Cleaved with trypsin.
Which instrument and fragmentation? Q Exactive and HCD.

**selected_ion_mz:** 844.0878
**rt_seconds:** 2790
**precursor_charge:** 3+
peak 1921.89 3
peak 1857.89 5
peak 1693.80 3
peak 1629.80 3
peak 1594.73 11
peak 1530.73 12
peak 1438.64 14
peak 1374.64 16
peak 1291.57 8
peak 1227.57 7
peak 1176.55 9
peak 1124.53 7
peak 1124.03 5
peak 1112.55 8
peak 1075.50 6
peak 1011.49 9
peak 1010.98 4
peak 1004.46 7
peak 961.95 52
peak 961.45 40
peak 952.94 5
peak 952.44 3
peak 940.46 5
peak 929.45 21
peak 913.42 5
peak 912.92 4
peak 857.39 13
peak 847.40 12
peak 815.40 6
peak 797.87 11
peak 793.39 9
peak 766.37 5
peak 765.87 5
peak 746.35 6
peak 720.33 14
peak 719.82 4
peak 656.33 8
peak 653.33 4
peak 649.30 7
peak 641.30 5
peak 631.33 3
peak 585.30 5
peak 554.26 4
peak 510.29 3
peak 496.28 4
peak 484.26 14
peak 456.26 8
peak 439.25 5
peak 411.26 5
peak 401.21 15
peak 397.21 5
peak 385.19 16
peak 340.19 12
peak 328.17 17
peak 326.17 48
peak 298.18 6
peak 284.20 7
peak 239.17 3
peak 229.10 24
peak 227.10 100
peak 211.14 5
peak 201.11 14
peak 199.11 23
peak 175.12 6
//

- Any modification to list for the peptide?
  Yes, report oxidation on M20.

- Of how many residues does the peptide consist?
  Length: 23 residues.

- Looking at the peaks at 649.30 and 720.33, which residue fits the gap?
  It works out to 71.03, which fits alanine (A) (residue mass 71.04).

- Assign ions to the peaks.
  y1 at 175.12 | y3 at 401.21 | y5 at 649.30 | y6 at 720.33 | y7 at 857.39 | y8 at 1004.46 | y9 at 1075.50 | y10 at 1176.55 | y11 at 1291.57 | y12 at 1438.64 | y12^2+ at 719.82 | y14 at 1594.73 | y14^2+ at 797.87 | y15 at 1693.80 | y15^2+ at 847.40 | y16^2+ at 912.92 | y17 at 1921.89 | y17^2+ at 961.45 | y18^2+ at 1010.98 | y20^2+ at 1124.03 | b3 at 284.20 | b5 at 510.29 | y5-CH4SO at 585.30 | y6-CH4SO at 656.33 | y7-CH4SO at 793.39 | y8-CH4SO at 940.46 | y10-CH4SO at 1112.55 | y11-CH4SO at 1227.57 | y12-CH4SO at 1374.64 | y14-CH4SO at 1530.73 | y14-CH4SO^2+ at 765.87 | y15-CH4SO at 1629.80 | y15-CH4SO^2+ at 815.40 | y17-CH4SO at 1857.89 | y17-CH4SO^2+ at 929.45 | y17-H2O^2+ at 952.44 | y17-NH3^2+ at 952.94 | int(PEV) at 326.17 | int(VPM) at 328.17 | int(LPE) at 340.19 | int(PMVG) at 385.19 | int(VLPE) at 439.25 | int(PMVGV) at 484.26 | int(PEVPM) at 554.26 | int(PMVGVF) at 631.33 | int(PEVPMV) at 653.33 | y14-CH4SO^2+ 13C at 766.37 | y16^2+ 13C at 913.42 | y17^2+ 13C at 961.95 | y18^2+ 13C at 1011.49 | y20^2+ 13C at 1124.53

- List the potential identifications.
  {"AVLPEVPMVGVFDTAFHATM[Oxidation]PER": "99%"}

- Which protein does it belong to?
  Acetate kinase (ackA, B5Y7W0, Coprothermobacter proteolyticus), residues 136 to 158.